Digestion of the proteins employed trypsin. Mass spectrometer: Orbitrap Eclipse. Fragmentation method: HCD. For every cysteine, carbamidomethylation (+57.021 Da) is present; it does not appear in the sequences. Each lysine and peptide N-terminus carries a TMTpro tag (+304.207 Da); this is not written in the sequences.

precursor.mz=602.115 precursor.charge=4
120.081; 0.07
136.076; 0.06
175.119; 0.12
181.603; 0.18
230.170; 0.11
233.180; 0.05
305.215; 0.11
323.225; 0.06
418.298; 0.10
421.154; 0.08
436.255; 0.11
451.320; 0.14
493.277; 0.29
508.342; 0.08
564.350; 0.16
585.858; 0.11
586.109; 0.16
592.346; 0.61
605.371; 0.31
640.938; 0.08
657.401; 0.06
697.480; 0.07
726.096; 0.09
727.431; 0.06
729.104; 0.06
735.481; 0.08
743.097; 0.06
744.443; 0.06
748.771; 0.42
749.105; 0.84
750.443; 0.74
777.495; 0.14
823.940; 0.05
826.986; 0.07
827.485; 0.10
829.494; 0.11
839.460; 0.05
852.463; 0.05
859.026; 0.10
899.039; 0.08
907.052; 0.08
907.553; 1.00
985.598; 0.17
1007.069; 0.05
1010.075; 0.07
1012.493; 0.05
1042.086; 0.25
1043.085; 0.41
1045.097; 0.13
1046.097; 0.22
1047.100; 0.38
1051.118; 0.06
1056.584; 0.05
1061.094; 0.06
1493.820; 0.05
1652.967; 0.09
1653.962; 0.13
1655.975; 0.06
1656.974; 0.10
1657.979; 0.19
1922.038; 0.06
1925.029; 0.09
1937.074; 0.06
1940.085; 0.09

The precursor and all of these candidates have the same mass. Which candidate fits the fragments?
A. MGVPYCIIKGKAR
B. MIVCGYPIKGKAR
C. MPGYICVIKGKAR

The answer is A, MGVPYCIIKGKAR. Per candidate, the matched b and y ions number 16 for A, 7 for B and 7 for C.

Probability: 99%
Labelled peaks: 136.076 [imm(Y)], 175.119 [y(1)+], 305.215 [tag ion], 421.154 [internal-PYC], 436.255 [b(1)+], 493.277 [b(2)+], 564.350 [a(3)+], 592.346 [b(3)+], 605.371 [y(10)+++], 640.938 [y(6)++], 657.401 [y(12)+++], 697.480 [y(7)++], 735.481 [y(4)+], 744.443 [b(12)+++], 777.495 [y(8)++], 826.986 [b(9)-H2O++], 827.485 [b(9)-H2O++ 13C], 852.463 [b(5)+], 859.026 [y(9)++], 899.039 [y(10)-NH3++], 907.553 [y(10)++], 985.598 [y(12)++], 1012.493 [b(6)+], 1652.967 [b(9)-H2O+], 1653.962 [b(9)-H2O+ 13C]